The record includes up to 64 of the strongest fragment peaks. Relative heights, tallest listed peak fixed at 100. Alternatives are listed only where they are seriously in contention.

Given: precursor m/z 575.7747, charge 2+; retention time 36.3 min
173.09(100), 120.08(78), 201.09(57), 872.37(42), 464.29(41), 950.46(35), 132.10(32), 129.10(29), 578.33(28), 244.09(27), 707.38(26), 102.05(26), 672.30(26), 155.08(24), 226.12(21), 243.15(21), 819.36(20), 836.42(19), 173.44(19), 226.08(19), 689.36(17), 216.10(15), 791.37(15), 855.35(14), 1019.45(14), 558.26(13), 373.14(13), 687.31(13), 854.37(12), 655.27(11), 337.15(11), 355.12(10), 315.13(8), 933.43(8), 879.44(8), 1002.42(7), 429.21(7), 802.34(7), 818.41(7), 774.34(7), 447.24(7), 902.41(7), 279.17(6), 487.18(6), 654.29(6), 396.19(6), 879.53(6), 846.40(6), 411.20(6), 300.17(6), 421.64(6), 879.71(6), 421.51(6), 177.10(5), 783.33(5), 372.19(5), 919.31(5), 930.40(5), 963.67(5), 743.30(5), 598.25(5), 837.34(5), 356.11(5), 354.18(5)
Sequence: AENEENKGFL
Confidence: secure
Next best: none in contention
PTMs: none
Theoretical neutral mass: 1149.5302 Da
Explained intensity: 66%
Cleavages seen: 7 of 9
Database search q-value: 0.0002
Taxon: Homo sapiens
Neutral mass: 1149.535 Da
Stretches of unproven order: A1-E2, K7-G8
Peaks accounted for:
132.10	y1
279.17	y2
464.29	y4
578.33	y5
707.38	y6
836.42	y7
950.46	y8
201.09	b2
315.13	b3
872.37	b8
1019.45	b9
689.36	y6-H2O
818.41	y7-H2O
933.43	y8-NH3
854.37	b8-H2O
855.35	b8-NH3
1002.42	b9-NH3
173.09	a2
216.10	int. EN-CO
226.08	int. EN-H2O
243.15	int. NK
244.09	int. EN
300.17	int. NKG
354.18	int. ENK-H2O
355.12	int. ENE-H2O
372.19	int. ENK
373.14	int. ENE
429.21	int. ENKG
447.24	int. NKGF
487.18	int. NEEN
120.08	immonium F

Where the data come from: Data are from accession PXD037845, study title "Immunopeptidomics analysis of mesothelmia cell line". Sampled organism(s): Homo sapiens. Note that the peptides were measured with no protease digestion. These spectra were measured on Orbitrap Fusion.